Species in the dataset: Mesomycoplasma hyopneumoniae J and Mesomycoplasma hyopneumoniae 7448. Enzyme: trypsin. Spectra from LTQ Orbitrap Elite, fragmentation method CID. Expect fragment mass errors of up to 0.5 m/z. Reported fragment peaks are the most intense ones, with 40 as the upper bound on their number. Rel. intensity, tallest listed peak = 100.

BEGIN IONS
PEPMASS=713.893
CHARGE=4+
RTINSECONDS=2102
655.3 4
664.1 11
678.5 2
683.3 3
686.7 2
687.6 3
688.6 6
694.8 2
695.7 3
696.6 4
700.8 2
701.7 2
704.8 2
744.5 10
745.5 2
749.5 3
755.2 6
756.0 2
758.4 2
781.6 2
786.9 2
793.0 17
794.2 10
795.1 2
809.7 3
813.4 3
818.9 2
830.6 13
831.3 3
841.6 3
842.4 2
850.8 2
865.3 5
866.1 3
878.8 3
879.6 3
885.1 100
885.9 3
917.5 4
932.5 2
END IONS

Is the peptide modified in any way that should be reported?
No, none to report.

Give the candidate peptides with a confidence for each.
{"SIYLLNTGKYLVDQDQEKVKQELK": "99%"}

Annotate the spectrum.
793.0 y20 3+
830.6 y21 3+
885.1 y22 3+
744.5 y6 or y12 2+

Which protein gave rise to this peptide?
Protein P102 (MHJ_0195, Q4AAD5, Mesomycoplasma hyopneumoniae), residues 486 to 509.

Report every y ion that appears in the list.
y20, y21 and y22.

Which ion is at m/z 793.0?
For m/z 793.0, the assignment is y20 3+: the last 20 residues (LNTGKYLVDQDQEKVKQELK), charge 3+.